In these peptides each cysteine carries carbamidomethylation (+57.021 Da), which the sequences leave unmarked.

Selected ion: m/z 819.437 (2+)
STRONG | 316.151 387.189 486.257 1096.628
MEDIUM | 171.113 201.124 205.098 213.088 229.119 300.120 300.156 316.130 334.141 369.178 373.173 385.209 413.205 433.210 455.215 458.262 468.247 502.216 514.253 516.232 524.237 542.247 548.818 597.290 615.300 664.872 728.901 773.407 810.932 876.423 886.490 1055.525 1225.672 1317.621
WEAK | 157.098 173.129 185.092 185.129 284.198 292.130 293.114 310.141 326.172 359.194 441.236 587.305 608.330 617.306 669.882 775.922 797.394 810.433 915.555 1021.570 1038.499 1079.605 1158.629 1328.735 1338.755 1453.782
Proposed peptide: SPDLEPILRHGIQY
Confidence: very strong, 99%
PTMs: none | Elemental formula: C74H116N20O22 | Calculated monoisotopic mass: 1636.8573 Da | Intensity explained: 54% | Bonds covered: 12 of 13 | Organism: Homo sapiens | Peptide ends: one end was not made by the enzyme
Fragment assignments: 1096.628 y9, 300.120 b3, 542.247 b5, 1225.672 y10, 413.205 b4, 229.119 internal DL, 385.209 a4, 728.901 b13^2, 548.818 y9^2, 773.407 y6, 886.490 y7, 201.124 internal DL-CO, 514.253 a5, 171.113 internal GI, 524.237 b5-H2O, 213.088 internal PD, 455.215 internal PDLE, 810.932 parent-NH3^2, 664.872 b12^2, 669.882 y11^2, 292.130 y2-H2O, 617.306 y5, 1328.735 b12, 608.330 b11^2, 326.172 internal PDL, 1021.570 b9, 1453.782 y12, 310.141 y2, 775.922 y13^2, 810.433 parent-H2O^2, 293.114 y2-NH3, 157.098 a2, 185.092 b2, 1158.629 b10, 1079.605 y9-NH3, 1338.755 y11

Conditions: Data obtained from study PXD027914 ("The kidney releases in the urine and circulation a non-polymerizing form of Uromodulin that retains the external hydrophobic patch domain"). The sample was sourced from Homo sapiens. Sample conditions: method: Orbitrap Fusion Lumos, chymotrypsin digest, EThcD. Cleaved with chymotrypsin. Peptides were fragmented with HCD.